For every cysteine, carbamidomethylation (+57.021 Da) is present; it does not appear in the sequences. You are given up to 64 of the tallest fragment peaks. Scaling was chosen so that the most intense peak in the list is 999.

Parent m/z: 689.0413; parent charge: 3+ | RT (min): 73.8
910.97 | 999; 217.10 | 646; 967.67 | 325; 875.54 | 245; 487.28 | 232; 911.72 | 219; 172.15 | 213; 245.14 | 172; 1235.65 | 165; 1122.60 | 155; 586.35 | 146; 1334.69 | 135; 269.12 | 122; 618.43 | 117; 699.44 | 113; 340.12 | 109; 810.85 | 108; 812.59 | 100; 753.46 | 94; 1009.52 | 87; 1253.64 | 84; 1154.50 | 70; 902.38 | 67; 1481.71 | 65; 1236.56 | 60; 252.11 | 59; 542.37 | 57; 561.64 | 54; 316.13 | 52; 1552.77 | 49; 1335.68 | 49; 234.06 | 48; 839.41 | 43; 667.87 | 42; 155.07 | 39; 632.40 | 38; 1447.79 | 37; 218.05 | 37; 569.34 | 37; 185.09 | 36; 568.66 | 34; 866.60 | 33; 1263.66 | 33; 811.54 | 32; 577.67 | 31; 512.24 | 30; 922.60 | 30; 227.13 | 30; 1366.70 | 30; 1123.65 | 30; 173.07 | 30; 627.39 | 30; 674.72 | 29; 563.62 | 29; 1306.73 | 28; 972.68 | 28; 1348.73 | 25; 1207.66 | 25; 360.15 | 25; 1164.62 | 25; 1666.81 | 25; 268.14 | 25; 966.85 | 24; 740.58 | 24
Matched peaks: 155.07 -> y1, 217.10 -> a2, 227.13 -> b2-H2O, 245.14 -> b2, 252.11 -> y2-NH3, 269.12 -> y2, 316.13 -> b3, 340.12 -> y3, 487.28 -> y4, 586.35 -> y5, 618.43 -> b11-H2O++, 627.39 -> b11++, 632.40 -> y11++, 699.44 -> y6, 740.58 -> b13++, 753.46 -> y13++, 810.85 -> y14++, 812.59 -> y7, 866.60 -> y15-H2O++, 875.54 -> y15++, 910.97 -> y16++, 967.67 -> y17++, 1154.50 -> b10, 1235.65 -> b11-H2O, 1253.64 -> b11, 1263.66 -> y11, 1348.73 -> b12-H2O, 1366.70 -> b12
Candidates, best first:
1. MLAEDELR(+10)DAVLLVFANK(+8)	99%
Modifications: a heavy SILAC label on R8 and a heavy SILAC label on K18; Elemental formula: C79[13C]12H151N17[15N]6O28S; Monoisotopic mass: 2064.1044 Da; Precursor mass error: -1.1 ppm; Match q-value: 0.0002; Neutral mass: 2064.102 Da; Order not shown by the fragments: E6-L7, R8-A10

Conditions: The material is from Homo sapiens. The protease used was trypsin. The peptide ions were fragmented by HCD; the mass spectrometer was Orbitrap Ascend. Fragments were measured at unit resolution, so match them within 0.5 m/z.